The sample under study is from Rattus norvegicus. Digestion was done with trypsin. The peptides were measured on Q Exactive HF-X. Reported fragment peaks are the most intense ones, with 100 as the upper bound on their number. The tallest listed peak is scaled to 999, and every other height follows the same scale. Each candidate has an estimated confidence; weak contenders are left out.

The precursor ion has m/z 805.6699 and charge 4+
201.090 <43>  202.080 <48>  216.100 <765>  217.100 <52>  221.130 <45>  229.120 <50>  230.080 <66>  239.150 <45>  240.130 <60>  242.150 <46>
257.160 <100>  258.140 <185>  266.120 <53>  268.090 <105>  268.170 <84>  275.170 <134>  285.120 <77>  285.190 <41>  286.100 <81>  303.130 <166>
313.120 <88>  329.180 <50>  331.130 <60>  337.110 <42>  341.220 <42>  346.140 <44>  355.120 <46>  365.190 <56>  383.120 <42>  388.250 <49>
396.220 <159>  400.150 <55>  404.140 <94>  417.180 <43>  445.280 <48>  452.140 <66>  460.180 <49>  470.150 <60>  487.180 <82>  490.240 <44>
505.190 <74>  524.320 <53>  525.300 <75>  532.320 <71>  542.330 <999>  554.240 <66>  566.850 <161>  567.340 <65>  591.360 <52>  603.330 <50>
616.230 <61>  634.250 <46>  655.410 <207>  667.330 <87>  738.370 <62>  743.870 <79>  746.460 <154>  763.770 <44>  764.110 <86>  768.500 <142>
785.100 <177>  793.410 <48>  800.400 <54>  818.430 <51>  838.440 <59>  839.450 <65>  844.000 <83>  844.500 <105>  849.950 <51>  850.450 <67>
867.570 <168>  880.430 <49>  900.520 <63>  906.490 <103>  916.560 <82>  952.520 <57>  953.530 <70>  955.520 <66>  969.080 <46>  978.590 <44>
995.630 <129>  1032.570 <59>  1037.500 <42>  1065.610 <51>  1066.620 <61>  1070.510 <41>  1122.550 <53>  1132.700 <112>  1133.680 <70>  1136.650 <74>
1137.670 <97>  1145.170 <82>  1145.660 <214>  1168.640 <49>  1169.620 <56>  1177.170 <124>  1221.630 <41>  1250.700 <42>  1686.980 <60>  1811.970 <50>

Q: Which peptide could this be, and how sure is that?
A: SQSSNDTFPTAM[Oxidation]HIAAALEVHQVLLPGLQK, probability 98%

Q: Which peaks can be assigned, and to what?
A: 216.100 [b2]; 229.120 [int. EV]; 230.080 [int. ND]; 242.150 [int. LQ]; 257.160 [y2-H2O]; 258.140 [y2-NH3]; 275.170 [y2]; 285.120 [b3-H2O]; 286.100 [b3-NH3]; 303.130 [b3]; 341.220 [int. QVL]; 388.250 [y3]; 404.140 [int. SSND]; 417.180 [int. PTAM[Oxidation]]; 445.280 [y4]; 487.180 [b5-NH3]; 525.300 [y5-NH3]; 542.330 [y5]; 554.240 [int. PTAM[Oxidation]H]; 566.850 [y10++]; 655.410 [y6]; 667.330 [int. PTAM[Oxidation]HI]; 768.500 [y7]; 785.100 [y22+++]; 844.000 [y16++]; 844.500 [y16++ M+1]; 867.570 [y8]; 969.080 [y18++]; 978.590 [y9-NH3]; 995.630 [y9]; 1132.700 [y10]; 1168.640 [y22-NH3++]; 1177.170 [y22++]; 1250.700 [y23++]; 1686.980 [y16]

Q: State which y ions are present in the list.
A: y2, y3, y4, y5, y6, y7, y8, y9, y10, y16, y18, y22 and y23.

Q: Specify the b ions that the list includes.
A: b2 and b3.